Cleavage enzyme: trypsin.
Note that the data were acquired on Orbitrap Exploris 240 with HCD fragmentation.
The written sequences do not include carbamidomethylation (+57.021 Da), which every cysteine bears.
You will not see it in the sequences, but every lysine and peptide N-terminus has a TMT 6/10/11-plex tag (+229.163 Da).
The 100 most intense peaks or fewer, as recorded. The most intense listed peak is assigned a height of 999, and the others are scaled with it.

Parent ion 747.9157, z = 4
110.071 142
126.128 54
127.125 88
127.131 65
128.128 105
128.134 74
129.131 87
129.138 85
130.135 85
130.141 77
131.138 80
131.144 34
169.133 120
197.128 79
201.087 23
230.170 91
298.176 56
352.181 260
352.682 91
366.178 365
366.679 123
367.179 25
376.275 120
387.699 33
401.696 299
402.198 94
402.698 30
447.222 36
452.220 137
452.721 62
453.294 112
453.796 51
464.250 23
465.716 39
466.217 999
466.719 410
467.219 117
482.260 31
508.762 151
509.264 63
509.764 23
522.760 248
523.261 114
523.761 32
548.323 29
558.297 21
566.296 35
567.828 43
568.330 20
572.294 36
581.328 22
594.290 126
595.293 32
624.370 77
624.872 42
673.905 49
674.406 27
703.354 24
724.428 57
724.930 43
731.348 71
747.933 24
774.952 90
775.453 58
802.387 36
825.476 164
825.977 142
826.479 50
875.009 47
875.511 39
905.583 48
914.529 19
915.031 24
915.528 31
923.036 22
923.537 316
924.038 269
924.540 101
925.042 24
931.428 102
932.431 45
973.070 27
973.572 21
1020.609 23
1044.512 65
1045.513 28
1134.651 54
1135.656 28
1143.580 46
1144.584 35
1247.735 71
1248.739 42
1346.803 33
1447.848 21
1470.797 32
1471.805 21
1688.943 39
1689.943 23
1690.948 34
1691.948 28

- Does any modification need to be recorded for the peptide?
  No, none.

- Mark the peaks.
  [(466.217, "b6^2+"), (466.719, "b6^2+ isotope"), (366.178, "b4^2+"), (923.537, "y13^2+"), (401.696, "b5^2+"), (924.038, "y13^2+ isotope"), (522.760, "b7^2+"), (825.476, "y11^2+"), (825.977, "y11^2+ isotope"), (110.071, "immonium H"), (594.290, "b3"), (366.679, "b4^2+ isotope"), (376.275, "y1"), (169.133, "internal VP-28"), (467.219, "b6^2+ 2nd isotope"), (523.261, "b7^2+ isotope"), (453.294, "y4^2+"), (128.128, "tag reporter"), (931.428, "b6"), (924.540, "y13^2+ 2nd isotope"), (402.198, "b5^2+ isotope"), (230.170, "whole tag"), (774.952, "y10^2+"), (127.125, "tag reporter"), (129.131, "tag reporter"), (130.135, "tag reporter"), (129.138, "tag reporter"), (131.138, "tag reporter"), (197.128, "internal VP"), (130.141, "tag reporter"), (624.370, "y7^2+"), (128.134, "tag reporter"), (1247.735, "y7"), (731.348, "b4"), (127.131, "tag reporter"), (1044.512, "b7"), (775.453, "y10^2+ isotope"), (724.428, "y9^2+"), (298.176, "internal PVT"), (1134.651, "y6"), (126.128, "tag reporter"), (453.796, "y4^2+ isotope"), (826.479, "y11^2+ 2nd isotope"), (673.905, "y8^2+"), (905.583, "y4"), (875.009, "y12^2+"), (1143.580, "b8"), (932.431, "b6 isotope"), (567.828, "y6^2+"), (724.930, "y9^2+ isotope"), (1248.739, "y7 isotope"), (624.872, "y7^2+ isotope"), (875.511, "y12^2+ isotope"), (447.222, "b2"), (802.387, "b5"), (572.294, "b8^2+"), (566.296, "a3"), (1144.584, "b8 isotope"), (131.144, "tag reporter"), (1346.803, "y8"), (523.761, "b7^2+ 2nd isotope"), (595.293, "b3 isotope"), (915.528, "y13-17^2+ isotope"), (402.698, "b5^2+ 2nd isotope"), (548.323, "y3"), (1045.513, "b7 isotope"), (1135.656, "y6 isotope"), (973.070, "y14^2+"), (674.406, "y8^2+ isotope"), (367.179, "b4^2+ 2nd isotope"), (925.042, "y13^2+ 3rd isotope"), (703.354, "a4"), (915.031, "y13-17^2+"), (201.087, "internal AE"), (1020.609, "y5"), (973.572, "y14^2+ isotope"), (1447.848, "y9"), (568.330, "y6^2+ isotope"), (914.529, "y13-18^2+")]

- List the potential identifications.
  GCFHAEIVPVTTTVLNDKGDK
Probability correct: 0.99